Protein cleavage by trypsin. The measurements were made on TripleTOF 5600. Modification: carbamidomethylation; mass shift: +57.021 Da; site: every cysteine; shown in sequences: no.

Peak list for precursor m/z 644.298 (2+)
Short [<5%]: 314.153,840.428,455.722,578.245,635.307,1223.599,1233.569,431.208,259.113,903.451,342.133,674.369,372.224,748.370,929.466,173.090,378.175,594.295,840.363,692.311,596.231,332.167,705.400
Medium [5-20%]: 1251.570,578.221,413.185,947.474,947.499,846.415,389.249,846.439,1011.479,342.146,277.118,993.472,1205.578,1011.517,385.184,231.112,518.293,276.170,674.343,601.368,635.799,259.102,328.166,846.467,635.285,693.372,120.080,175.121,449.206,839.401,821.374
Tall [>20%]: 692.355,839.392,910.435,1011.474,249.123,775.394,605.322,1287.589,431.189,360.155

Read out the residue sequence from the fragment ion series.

From precursor m/z 644.298 and charge 2+, the neutral mass comes to 1286.581 Da.

y ions, from the C-terminus, starting at water plus a proton (19.018):
y1 175.121: +156.103 = R
y2 276.170: +101.049 = T
y3 389.249: +113.079 = L/I
y4 518.293: +129.044 = E
y5 605.322: +87.029 = S
y6 692.355: +87.033 = S
y7 839.392: +147.037 = M(+15.99)
y8 910.435: +71.043 = A
y9 1011.479: +101.044 = T
Remainder from the last y ion to MH+: 276.11 = a gap that may be E + F (this step gives no order)

Starting from a proton (1.007), the b series reads from the N-terminus:
b2 277.118: +276.111 = a gap that may be E + F (this step gives no order)
b4 449.206: +172.088 = a gap that may be A + T (this step gives no order)
b5 596.231: +147.025 = M(+15.99)

So far the sequence reads (276.111 Da)TAM(ox)SSELTR, with masses in place of the unread parts. L is written for L/I.

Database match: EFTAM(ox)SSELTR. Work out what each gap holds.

Gap 276.111 -> EF (276.111)
The peptide's calculated mass is 1286.581 Da.

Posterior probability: 0.99
Matched peaks: 692.355 -> y6 | 839.392 -> y7 | 910.435 -> y8 | 249.123 -> a2 | 775.394 -> y7-CH4SO | 605.322 -> y5 | 1287.589 -> p | 431.189 -> b4-H2O | 360.155 -> b3-H2O | 578.221 -> b5-H2O | 947.474 -> y9-CH4SO | 389.249 -> y3 | 1011.479 -> y9 | 277.118 -> b2 | 993.472 -> y9-H2O | 518.293 -> y4 | 276.170 -> y2 | 674.343 -> y6-H2O | 635.285 -> p-H2O++ | 120.080 -> Imm-F | 175.121 -> y1 | 449.206 -> b4 | 821.374 -> y7-H2O | 455.722 -> y8++ | 372.224 -> y3-NH3 | 173.090 -> internal-TA | 596.231 -> b5